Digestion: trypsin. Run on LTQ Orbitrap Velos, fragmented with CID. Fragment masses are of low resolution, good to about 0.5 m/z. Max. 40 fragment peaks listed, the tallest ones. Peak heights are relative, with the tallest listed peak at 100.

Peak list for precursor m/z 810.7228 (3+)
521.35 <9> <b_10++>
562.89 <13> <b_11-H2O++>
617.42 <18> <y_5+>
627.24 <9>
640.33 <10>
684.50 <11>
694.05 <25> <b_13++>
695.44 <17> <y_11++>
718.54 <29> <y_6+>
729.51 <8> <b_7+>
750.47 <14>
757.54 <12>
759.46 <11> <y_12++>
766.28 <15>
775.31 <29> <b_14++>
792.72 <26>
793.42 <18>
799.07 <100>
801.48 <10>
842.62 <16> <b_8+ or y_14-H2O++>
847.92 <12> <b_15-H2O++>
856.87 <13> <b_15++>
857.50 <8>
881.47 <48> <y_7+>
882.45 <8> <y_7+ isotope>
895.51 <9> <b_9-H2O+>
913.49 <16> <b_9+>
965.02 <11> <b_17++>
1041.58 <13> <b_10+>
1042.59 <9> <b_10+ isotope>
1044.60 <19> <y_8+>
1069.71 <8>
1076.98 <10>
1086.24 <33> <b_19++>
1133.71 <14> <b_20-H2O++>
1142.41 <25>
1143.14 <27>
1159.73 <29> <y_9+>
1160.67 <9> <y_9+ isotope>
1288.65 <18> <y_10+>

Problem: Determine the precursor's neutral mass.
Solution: That works out to 2429.147 Da: (m/z − 1.00728) × 3.

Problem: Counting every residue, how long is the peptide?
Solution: 21 residues long.

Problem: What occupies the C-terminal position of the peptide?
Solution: Lysine (K).

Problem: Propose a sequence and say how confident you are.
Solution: ATTKPDDLAQTEDYYTDLELK - 99%

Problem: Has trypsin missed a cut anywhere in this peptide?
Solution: No missed cleavages.

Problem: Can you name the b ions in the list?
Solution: b7, b9, b10, b13, b14, b15, b17 and b19.